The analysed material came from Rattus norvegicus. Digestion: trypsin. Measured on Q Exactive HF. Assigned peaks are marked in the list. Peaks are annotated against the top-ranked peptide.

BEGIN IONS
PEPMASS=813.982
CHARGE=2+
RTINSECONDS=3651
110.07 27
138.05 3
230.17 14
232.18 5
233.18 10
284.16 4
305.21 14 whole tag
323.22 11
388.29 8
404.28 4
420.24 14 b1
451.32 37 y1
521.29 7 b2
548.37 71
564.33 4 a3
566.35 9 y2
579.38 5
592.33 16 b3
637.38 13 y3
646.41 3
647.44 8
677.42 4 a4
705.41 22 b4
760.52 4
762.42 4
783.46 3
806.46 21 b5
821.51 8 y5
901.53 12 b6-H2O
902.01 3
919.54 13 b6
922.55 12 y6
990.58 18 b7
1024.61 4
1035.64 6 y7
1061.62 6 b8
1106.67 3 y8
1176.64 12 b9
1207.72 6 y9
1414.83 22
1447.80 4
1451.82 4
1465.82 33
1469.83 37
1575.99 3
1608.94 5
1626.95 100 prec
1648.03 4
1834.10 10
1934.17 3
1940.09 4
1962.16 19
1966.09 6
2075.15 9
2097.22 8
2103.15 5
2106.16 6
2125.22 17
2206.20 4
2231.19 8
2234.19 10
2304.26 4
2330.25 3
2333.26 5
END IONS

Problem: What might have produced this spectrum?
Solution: [+304.2071]-DTALTIAADK[+304.2071]
Est. probability: 0.99

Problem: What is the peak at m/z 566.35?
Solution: You are looking at y2 at m/z 566.35, which corresponds to the last 2 residues (DK), charge 1+.

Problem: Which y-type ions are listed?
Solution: y1, y2, y3, y5, y6, y7, y8 and y9.